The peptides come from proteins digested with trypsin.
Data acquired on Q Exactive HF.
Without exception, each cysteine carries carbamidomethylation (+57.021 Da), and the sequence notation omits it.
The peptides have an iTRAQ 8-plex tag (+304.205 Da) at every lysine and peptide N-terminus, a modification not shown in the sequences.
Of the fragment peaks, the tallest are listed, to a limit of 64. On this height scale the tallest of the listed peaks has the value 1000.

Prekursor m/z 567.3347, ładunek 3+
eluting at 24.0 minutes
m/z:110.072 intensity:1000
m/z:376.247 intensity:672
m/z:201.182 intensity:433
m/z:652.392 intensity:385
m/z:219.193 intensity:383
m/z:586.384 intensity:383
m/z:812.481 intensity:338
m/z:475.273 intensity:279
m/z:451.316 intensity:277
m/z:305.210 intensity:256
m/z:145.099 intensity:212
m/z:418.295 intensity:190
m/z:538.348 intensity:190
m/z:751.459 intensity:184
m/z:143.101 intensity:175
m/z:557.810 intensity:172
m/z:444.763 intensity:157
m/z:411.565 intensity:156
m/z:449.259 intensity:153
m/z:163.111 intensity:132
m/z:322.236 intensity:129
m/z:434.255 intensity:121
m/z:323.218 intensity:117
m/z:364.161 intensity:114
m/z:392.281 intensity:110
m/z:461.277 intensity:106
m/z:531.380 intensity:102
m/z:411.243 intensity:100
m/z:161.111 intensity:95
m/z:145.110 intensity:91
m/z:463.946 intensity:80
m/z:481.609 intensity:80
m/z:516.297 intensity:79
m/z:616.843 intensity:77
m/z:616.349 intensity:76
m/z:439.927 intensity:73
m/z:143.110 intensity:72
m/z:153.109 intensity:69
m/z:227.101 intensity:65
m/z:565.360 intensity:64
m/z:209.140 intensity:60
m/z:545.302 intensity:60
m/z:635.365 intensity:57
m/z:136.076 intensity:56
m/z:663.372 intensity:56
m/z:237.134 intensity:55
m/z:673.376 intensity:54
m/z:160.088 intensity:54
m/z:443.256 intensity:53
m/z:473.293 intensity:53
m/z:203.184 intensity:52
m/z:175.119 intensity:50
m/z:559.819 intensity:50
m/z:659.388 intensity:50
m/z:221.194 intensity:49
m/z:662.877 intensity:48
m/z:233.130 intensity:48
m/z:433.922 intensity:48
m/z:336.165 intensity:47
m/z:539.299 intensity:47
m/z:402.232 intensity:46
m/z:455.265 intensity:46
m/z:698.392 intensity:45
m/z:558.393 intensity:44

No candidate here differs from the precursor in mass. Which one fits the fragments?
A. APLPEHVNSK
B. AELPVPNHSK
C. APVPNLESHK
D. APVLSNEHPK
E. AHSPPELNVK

APLPEHVNSK, option A.

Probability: 0.99
Annotated peaks: 110.072 immonium H, 209.140 internal HV-CO, 227.101 internal PE, 237.134 internal HV, 305.210 cleaved tag, 364.161 internal PEH, 376.247 b1, 444.763 y5^2+, 451.316 y1, 475.273 b6^2+, 538.348 y2, 557.810 y7^2+, 558.393 a3, 586.384 b3, 635.365 y3-NH3, 652.392 y3, 662.877 y9^2+, 751.459 y4, 812.481 b5